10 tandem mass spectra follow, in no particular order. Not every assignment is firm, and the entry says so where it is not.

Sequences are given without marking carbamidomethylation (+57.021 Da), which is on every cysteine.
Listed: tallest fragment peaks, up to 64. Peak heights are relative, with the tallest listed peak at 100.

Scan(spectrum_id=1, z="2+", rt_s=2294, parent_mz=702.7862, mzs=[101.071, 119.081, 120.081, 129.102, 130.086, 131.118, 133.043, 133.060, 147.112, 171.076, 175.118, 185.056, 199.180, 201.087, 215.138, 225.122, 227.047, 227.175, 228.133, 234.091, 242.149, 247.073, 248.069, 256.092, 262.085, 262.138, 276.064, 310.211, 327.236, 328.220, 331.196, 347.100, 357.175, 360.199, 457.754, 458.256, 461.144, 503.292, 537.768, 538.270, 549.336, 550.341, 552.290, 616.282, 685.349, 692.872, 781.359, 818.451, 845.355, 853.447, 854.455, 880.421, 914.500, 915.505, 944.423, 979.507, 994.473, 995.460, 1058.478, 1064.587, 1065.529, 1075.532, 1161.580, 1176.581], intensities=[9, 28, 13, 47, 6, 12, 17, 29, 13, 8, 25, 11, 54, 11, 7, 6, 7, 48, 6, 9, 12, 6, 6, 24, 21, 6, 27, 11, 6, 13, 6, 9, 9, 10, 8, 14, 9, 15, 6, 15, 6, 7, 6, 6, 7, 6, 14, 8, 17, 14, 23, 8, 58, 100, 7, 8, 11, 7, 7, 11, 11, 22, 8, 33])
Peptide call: DCANVNDFFM[+15.9949]R, probable, 90%
Precursor mass error: -1.4 ppm; Protein: Serine/threonine-protein kinase RIO1 (RIOK1, Q9BRS2); Residues: 360-370; Order not shown by the fragments: D1-C2, N6-D7, F8-M10
Peak annotations:
  120.08 imm(F)
  133.04 imm(C(cam))
  175.12 y1
  248.07 a2
  276.06 b2
  347.10 b3
  461.14 b4
  552.29 y4-CH4SO
  616.28 y4
  781.36 y6-CH4SO
  845.36 y6
  944.42 y7
  994.47 y8-CH4SO
  1058.48 y8

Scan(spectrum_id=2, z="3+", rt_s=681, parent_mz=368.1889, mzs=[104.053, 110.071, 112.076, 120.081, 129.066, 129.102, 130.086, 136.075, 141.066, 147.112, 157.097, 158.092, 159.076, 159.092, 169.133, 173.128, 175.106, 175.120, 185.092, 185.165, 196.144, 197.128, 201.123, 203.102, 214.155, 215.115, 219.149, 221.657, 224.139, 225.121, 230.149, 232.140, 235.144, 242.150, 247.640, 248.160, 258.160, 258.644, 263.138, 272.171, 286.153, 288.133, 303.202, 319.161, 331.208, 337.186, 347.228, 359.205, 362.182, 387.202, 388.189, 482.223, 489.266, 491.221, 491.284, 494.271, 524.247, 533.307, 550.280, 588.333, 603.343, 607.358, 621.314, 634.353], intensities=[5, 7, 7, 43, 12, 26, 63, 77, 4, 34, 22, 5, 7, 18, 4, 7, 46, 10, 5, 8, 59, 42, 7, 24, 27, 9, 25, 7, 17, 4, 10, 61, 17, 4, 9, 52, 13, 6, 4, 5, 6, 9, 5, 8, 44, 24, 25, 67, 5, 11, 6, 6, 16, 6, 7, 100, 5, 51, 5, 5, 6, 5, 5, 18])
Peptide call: GTYFTTVTGR, probable, 95%
Precursor mass error: -0.5 ppm; Protein: Putative apolipoprotein(a)-like protein 2 (LPAL2, Q16609); Residues: 38-47; Order not shown by the fragments: G1-T2, Y3-F4, T6-T8
Peak annotations:
  120.08 imm(F)
  136.08 imm(Y)
  141.07 b2-H2O
  158.09 y1-NH3
  159.08 b2
  175.12 y1
  215.12 y2-NH3
  232.14 y2
  258.64 y5-NH3++
  362.18 parent-H2O+++
  533.31 y5
  634.35 y6

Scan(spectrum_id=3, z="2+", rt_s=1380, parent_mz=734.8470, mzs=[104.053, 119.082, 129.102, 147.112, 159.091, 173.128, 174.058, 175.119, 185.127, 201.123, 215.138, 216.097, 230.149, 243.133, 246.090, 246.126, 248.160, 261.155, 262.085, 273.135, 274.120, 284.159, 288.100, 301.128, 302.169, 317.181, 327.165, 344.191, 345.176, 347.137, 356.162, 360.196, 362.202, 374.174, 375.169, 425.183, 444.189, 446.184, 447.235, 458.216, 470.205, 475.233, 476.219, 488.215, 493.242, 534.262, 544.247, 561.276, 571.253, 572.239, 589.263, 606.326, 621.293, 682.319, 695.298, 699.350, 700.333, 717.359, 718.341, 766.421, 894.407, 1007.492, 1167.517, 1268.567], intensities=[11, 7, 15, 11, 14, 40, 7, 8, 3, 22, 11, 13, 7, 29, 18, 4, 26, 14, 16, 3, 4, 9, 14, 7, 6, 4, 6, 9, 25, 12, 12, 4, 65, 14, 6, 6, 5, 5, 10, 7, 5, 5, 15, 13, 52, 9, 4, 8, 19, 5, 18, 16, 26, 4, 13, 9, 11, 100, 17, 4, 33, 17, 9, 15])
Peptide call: TVTCLCLSSSGQR, secure, 99%
Precursor mass error: -1.1 ppm; Protein: U3 small nucleolar RNA-associated protein 15 homolog (UTP15, Q8TED0); Residues: 250-262; Order not shown by the fragments: T1-V2, C6-L7, G11-Q12
Peak annotations:
  173.13 a2
  175.12 y1
  201.12 b2
  284.16 b3-H2O
  302.17 b3
  360.20 y3
  375.17 int. TCL
  444.19 b4-H2O
  447.24 y4
  534.26 y5
  621.29 y6
  717.36 y7-NH3
  894.41 y8
  1007.49 y9
  1167.52 y10
  1268.57 y11

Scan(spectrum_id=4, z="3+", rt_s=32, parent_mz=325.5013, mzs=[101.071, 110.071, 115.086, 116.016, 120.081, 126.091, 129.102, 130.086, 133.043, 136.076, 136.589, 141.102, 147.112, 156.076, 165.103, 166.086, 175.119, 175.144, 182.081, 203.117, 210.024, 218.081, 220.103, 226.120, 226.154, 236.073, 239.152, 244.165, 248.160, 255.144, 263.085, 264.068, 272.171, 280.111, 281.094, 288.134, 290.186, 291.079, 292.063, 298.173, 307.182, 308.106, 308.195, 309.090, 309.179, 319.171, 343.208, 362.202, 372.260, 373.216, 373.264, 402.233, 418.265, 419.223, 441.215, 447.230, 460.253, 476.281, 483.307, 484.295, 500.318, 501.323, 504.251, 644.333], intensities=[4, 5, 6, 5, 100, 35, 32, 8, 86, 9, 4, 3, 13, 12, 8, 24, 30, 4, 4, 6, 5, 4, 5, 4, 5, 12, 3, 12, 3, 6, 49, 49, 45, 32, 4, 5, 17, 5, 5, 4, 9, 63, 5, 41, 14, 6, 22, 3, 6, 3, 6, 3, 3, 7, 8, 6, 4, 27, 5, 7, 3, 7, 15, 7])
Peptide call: DSKPSSTPR, probable, 90%
Precursor mass error: -0.8 ppm; Protein: Nucleophosmin (NPM1, P06748); Residues: 213-221; Order not shown by the fragments: D1-K3, P4-S5
Peak annotations:
  136.59 y2++
  166.09 b3++
  175.12 y1
  255.14 y2-NH3
  272.17 y2
  373.22 y3
  460.25 y4
  644.33 y6

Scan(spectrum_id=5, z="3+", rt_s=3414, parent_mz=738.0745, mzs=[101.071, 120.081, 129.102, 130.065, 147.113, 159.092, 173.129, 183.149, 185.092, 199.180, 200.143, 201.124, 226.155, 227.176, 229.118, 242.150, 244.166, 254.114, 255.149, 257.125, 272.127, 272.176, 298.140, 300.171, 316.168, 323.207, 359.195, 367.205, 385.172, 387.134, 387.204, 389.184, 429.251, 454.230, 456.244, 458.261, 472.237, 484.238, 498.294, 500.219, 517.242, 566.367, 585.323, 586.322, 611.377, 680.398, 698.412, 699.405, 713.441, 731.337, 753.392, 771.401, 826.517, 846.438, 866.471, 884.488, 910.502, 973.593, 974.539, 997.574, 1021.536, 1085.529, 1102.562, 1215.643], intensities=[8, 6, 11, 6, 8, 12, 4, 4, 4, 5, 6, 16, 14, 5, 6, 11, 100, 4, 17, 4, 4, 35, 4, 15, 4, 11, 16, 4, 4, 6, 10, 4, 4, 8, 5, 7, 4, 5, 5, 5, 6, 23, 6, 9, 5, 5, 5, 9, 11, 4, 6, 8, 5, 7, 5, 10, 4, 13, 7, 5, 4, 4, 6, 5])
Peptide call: WLSPSSILLLQQM[+15.9949]LQVDPK, secure, 99%
Precursor mass error: +2.0 ppm; Protein: Maternal embryonic leucine zipper kinase (MELK, Q14680); Residues: 231-249; Order not shown by the fragments: W1-L2, P4-I7
Peak annotations:
  101.07 imm(Q)
  129.10 y1-H2O
  147.11 y1
  159.09 imm(W)
  173.13 int. LS-CO
  185.09 int. SP
  199.18 int. IL-CO
  201.12 int. LS
  226.16 y2-H2O
  227.18 int. IL
  242.15 int. LQ
  244.17 y2
  257.13 int. QQ
  272.18 a2
  300.17 b2
  359.20 y3
  387.20 b3
  389.18 int. QM[+15.9949]L
  456.24 int. LQVD
  458.26 y4
  498.29 int. PSSIL
  517.24 int. LQQM[+15.9949]
  586.32 y5
  611.38 int. PSSILL
  699.41 y6
  753.39 b7-H2O
  771.40 b7
  846.44 y7
  866.47 b8-H2O
  884.49 b8
  910.50 y8-CH4SO
  997.57 b9
  1085.53 y9-NH3
  1102.56 y9
  1215.64 y10

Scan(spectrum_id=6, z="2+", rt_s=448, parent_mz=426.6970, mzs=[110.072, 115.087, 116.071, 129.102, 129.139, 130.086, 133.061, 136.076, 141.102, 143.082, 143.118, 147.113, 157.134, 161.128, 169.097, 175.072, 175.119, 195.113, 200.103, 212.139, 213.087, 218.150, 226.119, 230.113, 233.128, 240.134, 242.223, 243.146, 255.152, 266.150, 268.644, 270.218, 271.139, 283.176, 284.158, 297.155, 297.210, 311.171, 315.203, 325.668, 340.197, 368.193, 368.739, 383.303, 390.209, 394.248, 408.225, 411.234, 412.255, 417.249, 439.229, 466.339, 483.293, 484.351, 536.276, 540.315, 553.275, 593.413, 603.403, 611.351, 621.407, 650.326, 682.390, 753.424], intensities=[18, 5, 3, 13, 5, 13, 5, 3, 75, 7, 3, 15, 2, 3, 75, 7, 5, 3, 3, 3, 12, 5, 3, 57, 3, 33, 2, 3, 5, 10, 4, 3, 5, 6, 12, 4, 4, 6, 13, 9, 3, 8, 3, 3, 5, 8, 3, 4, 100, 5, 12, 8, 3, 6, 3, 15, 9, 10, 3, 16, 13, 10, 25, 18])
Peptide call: DSPYQSR, probable, 90%
Precursor mass error: +2.5 ppm; Protein: Serine/arginine-rich splicing factor 9 (SRSF9, Q13242); Residues: 203-209; Order not shown by the fragments: D1-S2, Q5-S6
Peak annotations:
  136.08 imm(Y)
  175.07 a2
  175.12 y1
  325.67 y5++
  390.21 y3
  553.28 y4
  650.33 y5

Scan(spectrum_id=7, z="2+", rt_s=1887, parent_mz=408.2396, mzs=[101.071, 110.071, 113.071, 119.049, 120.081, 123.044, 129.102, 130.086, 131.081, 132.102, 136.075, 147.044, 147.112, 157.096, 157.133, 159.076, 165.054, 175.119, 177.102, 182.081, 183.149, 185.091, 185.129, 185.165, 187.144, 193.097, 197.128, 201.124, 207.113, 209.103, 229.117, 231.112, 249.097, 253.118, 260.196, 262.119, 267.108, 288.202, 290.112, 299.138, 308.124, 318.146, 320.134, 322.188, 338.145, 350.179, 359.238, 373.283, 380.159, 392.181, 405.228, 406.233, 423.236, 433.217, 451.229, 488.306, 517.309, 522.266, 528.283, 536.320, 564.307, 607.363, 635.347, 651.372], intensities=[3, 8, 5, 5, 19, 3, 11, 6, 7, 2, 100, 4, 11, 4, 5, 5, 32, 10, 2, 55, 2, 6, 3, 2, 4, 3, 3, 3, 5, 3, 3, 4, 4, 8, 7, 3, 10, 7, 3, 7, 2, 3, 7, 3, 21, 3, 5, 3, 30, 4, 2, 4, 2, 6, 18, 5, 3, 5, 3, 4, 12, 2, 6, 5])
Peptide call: DVNKALR, outside chance, 35% / KEAQALR, outside chance, 10% / QLSQALR, outside chance, 10%
More than one peptide fits the precursor and some of the fragments.
Peak annotations (best match):
  175.12 y1
  288.20 y2
  359.24 y3
  528.28 b5

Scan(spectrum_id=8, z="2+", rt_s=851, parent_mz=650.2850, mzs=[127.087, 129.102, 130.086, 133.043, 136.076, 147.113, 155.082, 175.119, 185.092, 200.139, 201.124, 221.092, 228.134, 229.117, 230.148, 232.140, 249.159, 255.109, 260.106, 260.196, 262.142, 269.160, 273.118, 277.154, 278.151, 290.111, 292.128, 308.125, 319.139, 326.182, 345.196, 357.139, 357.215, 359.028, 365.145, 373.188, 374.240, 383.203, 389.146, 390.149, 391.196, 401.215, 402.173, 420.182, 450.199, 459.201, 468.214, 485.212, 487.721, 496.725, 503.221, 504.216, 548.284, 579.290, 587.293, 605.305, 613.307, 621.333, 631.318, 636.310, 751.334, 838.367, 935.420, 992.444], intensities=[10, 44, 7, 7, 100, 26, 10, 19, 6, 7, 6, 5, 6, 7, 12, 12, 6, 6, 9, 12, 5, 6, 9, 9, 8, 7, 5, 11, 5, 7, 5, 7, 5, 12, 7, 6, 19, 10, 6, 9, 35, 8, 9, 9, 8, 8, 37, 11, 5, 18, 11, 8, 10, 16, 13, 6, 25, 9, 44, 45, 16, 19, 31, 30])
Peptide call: SGYGPSDGPSYGR, secure, 99%
Precursor mass error: +2.1 ppm; Protein: BAG family molecular chaperone regulator 4 (BAG4, O95429); Residues: 7-19; Order not shown by the fragments: S1-Y3, P9-Y11
Peak annotations:
  127.09 int. GP-CO
  136.08 imm(Y)
  155.08 int. GP
  175.12 y1
  185.09 int. PS
  221.09 int. GY
  232.14 y2
  290.11 b3-H2O
  308.13 b3
  357.14 int. GPSD
  365.15 b4
  468.21 y9++
  487.72 y10-H2O++
  496.73 y10++
  579.29 y5
  636.31 y6
  751.33 y7
  838.37 y8
  935.42 y9
  992.44 y10

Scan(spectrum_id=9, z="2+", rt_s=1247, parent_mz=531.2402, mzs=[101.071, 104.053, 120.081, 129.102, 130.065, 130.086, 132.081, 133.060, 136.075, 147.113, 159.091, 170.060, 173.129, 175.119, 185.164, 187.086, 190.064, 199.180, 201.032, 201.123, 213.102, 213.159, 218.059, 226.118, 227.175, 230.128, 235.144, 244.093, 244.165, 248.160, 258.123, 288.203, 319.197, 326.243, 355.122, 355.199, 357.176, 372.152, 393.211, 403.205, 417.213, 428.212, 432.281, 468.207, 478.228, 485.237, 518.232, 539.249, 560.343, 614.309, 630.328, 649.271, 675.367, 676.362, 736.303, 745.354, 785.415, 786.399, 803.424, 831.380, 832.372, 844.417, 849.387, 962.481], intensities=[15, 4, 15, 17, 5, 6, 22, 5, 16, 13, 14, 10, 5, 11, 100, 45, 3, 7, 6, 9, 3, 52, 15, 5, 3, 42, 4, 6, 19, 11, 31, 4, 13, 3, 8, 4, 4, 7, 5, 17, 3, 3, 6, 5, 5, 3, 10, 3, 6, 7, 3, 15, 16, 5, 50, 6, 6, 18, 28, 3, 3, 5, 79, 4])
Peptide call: GCVDAWEPK, probable, 90%
Precursor mass error: +1.0 ppm; Protein: rRNA methyltransferase 3, mitochondrial (MRM3, Q9HC36); Residues: 243-251; Order not shown by the fragments: G1-C2, A5-E7
Peak annotations:
  129.10 y1-H2O
  130.09 y1-NH3
  147.11 y1
  159.09 imm(W)
  190.06 a2
  218.06 b2
  244.17 y2
  355.20 y3-H2O
  630.33 y5
  745.35 y6
  844.42 y7

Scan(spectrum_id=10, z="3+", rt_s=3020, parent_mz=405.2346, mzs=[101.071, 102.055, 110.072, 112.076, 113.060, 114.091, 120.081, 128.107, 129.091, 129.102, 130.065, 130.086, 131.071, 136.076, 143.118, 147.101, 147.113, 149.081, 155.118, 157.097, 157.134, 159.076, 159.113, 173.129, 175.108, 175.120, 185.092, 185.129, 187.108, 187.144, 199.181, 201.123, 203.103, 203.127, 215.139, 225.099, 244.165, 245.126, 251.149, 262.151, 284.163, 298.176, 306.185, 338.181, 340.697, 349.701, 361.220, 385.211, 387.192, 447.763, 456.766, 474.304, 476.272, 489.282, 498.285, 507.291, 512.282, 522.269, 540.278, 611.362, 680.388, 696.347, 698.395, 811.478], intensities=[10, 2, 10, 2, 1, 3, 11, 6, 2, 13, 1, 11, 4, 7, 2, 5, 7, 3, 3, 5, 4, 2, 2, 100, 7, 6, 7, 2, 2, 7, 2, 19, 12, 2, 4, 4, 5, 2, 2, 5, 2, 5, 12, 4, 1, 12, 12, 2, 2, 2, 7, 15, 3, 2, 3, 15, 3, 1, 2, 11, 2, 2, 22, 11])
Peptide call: unidentified

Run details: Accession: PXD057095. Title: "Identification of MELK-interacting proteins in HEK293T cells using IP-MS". Sample from Homo sapiens. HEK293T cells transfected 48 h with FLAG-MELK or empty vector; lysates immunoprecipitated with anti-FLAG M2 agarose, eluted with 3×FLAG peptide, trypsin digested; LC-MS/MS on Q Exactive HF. Conditions of this sample: strain: HEK293T; material: cell lysate; extract: anti-FLAG immunoprecipitate, 3×FLAG peptide eluate; time: 48 h after transfection. Protein cleavage by trypsin. Recorded with HCD fragmentation (instrument: Q Exactive HF).